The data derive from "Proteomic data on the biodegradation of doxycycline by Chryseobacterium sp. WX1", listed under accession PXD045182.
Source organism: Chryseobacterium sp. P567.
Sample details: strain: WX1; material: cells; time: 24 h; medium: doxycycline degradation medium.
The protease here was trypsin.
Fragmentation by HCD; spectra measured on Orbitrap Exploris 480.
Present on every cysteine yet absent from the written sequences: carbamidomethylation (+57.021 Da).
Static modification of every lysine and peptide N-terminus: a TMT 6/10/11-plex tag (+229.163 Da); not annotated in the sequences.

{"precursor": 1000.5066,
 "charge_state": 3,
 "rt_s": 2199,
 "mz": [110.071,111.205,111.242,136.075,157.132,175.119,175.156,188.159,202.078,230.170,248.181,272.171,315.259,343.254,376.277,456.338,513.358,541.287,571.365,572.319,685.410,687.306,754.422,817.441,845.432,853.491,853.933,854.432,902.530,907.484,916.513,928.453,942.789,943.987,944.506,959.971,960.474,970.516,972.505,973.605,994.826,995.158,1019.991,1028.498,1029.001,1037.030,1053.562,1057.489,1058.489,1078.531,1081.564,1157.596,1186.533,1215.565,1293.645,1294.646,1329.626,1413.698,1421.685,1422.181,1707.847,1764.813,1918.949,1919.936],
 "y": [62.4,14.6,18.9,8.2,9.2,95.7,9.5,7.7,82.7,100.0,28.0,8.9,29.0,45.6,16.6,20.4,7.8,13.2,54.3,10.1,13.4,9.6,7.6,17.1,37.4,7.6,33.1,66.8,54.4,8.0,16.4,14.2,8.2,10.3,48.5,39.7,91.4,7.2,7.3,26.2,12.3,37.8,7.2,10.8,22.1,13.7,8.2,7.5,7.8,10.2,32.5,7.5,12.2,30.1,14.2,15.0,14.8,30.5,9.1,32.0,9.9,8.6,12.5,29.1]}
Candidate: IIDNCVHPDYKEELQSYFDR
Est. probability: 99%
Other contenders: none
Formula: C128[13C]8H205N31[15N]2O41S
Calculated mass: 2998.4901 Da
Intensity explained: 59%
Bonds covered: 13 of 19
Neutral mass: 2998.498 Da
Order taken from the database: P8-D9, Y10-K11, L14-Q15, S16-D19
Assignments: 110.071 immonium H, 136.075 immonium Y, 175.119 y1, 230.170 tag ion, 315.259 a1, 343.254 b1, 456.338 b2, 541.287 b7++, 571.365 b3, 685.410 b4, 687.306 y5, 817.441 a5, 845.432 b5, 853.933 y11++, 854.432 y11++ isotope, 907.484 b11++, 916.513 a6, 928.453 y7, 944.506 b6, 959.971 y13++, 994.826 precursor-NH3+++, 995.158 precursor-NH3+++ isotope, 1019.991 y14-NH3++, 1028.498 y14++, 1029.001 y14++ isotope, 1057.489 y8, 1058.489 y8 isotope, 1081.564 b7, 1186.533 y9, 1293.645 b9, 1294.646 b9 isotope, 1918.949 y13